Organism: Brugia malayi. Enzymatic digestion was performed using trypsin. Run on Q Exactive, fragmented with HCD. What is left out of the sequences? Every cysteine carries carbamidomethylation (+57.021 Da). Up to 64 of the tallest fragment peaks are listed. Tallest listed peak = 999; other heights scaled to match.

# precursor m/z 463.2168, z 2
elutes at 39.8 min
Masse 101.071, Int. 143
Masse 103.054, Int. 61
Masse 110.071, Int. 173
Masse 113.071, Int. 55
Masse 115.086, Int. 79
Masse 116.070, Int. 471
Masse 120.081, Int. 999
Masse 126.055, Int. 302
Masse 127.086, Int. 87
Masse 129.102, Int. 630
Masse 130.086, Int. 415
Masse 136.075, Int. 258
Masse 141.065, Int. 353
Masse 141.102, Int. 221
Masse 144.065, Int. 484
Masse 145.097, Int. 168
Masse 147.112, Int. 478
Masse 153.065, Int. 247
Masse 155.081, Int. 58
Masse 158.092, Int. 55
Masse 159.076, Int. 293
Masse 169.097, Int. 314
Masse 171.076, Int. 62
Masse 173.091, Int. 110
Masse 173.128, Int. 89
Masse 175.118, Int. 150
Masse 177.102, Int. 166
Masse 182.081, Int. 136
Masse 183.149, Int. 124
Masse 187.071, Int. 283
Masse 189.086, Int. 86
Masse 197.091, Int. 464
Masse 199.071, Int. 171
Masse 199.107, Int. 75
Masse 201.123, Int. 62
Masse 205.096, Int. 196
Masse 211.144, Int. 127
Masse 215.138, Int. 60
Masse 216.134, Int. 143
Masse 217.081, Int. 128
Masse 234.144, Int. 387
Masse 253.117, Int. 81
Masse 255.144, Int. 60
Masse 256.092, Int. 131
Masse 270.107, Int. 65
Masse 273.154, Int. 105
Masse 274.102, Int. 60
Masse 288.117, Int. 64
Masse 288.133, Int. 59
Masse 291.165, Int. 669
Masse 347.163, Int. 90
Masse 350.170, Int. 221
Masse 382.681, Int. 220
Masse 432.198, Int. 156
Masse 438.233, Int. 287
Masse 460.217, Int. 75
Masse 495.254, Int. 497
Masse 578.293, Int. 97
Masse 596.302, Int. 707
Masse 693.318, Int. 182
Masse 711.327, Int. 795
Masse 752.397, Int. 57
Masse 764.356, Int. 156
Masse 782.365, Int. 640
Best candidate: (+42.01)-TADTGFGSK
Probability: 99%
Could also be: -
PTMs: acetylation on the N-terminus; Formula: C39H60N10O16; Monoisotopic mass: 924.4189 Da; Intensity explained: 74%; Backbone bonds with an ion: 8 of 8; Protein's organism: Brugia malayi; Neutral mass: 924.419 Da
Peak identities:
| m/z | ion |
|---|---|
| 147.112 | y(1) |
| 234.144 | y(2) |
| 291.165 | y(3) |
| 438.233 | y(4) |
| 495.254 | y(5) |
| 596.302 | y(6) |
| 711.327 | y(7) |
| 782.365 | y(8) |
| 144.065 | b(1) |
| 129.102 | y(1)-H2O |
| 130.086 | y(1)-NH3 |
| 216.134 | y(2)-H2O |
| 273.154 | y(3)-H2O |
| 578.293 | y(6)-H2O |
| 693.318 | y(7)-H2O |
| 347.163 | y(7)-H2O²⁺ |
| 764.356 | y(8)-H2O |
| 382.681 | y(8)-H2O²⁺ |
| 197.091 | b(2)-H2O |
| 116.070 | a(1) |
| 141.065 | int. TG-H2O |
| 159.076 | int. TG |
| 177.102 | int. GF-CO |
| 187.071 | int. AD |
| 189.086 | int. DT-CO |
| 199.071 | int. DT-H2O |
| 205.096 | int. GF |
| 217.081 | int. DT |
| 256.092 | int. DTG-H2O |
| 270.107 | int. ADT-H2O |
| 274.102 | int. DTG |
| 288.117 | int. ADT |
| 120.081 | imm(F) |